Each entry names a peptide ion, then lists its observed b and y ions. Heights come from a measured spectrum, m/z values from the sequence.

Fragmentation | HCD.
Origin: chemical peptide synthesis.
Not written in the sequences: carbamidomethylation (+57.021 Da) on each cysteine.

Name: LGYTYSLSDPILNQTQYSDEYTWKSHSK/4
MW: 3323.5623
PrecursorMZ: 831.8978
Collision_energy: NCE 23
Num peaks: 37
147.113 4 y1
171.113 6 b2
234.145 5 y2
334.176 7 b3
371.204 3 y3
435.224 10 b4
458.236 6 y4
586.331 3 y5
587.269 7 y14^3+
598.287 9 b5
640.799 5 y10^2+
667.969 4 y16^3+
684.315 14 y11^2+
685.319 11 b6
705.664 13 y17^3+
765.847 31 y12^2+
772.410 3 y6
775.710 35 y19^3+
798.403 10 b7
814.052 10 y20^3+
829.876 34 y13^2+
873.458 4 y7
880.400 69 y14^2+
885.435 5 b8
944.429 28 y15^2+
1000.462 36 b9
1001.451 100 y16^2+
1057.993 59 y17^2+
1097.515 13 b10
1163.061 17 y19^2+
1165.564 7 y9
1210.599 27 b11
1220.574 4 y20^2+
1264.090 10 y21^2+
1323.683 6 b12
1437.726 4 b13
1530.686 3 y12

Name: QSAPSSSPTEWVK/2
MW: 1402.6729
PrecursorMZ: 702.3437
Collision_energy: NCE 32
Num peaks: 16
147.113 13 y1
216.098 38 b2
246.181 11 y2
287.135 34 b3
432.261 13 y3
559.280 43 y10^2+
561.303 5 y4
594.798 5 y11^2+
662.351 3 y5
759.404 47 y6
846.436 20 y7
933.468 32 y8
1020.500 35 y9
1117.552 100 y10
1188.589 18 y11
1275.622 6 y12

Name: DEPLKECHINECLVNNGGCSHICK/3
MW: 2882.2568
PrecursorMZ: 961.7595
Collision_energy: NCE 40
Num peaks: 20
147.113 36 y1
245.077 100 b2
307.143 95 y2
342.130 38 b3
420.228 32 y3
505.224 20 b8^2+
557.286 38 y4
618.788 21 b10^2+
644.318 21 y5
683.309 14 b11^2+
712.351 12 b6
804.349 14 y6
861.371 20 y7
872.382 13 b7
918.392 35 y8
1009.441 26 b8
1032.435 19 y9
1122.525 11 b9
1146.478 30 y10
1245.546 14 y11

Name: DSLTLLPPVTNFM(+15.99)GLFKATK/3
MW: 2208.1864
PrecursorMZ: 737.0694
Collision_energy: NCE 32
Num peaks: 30
147.113 2 y1
203.066 6 b2
248.160 4 y2
316.150 5 b3
319.198 7 y3
417.198 12 b4
447.293 3 y4
456.255 1 y8^2+
529.789 1 y9^2+
530.282 5 b5
586.810 1 y10^2+
594.361 3 y5
637.334 1 y11^2+
643.366 2 b6
686.868 1 y12^2+
707.445 1 y6
735.395 8 y13^2+
764.466 2 y7
783.921 100 y14^2+
840.463 8 y15^2+
897.005 1 y16^2+
911.502 1 y8
947.529 1 y17^2+
1058.570 1 y9
1151.631 1 b11
1172.613 1 y10
1273.661 3 y11
1372.729 1 y12
1469.782 4 y13
1566.835 2 y14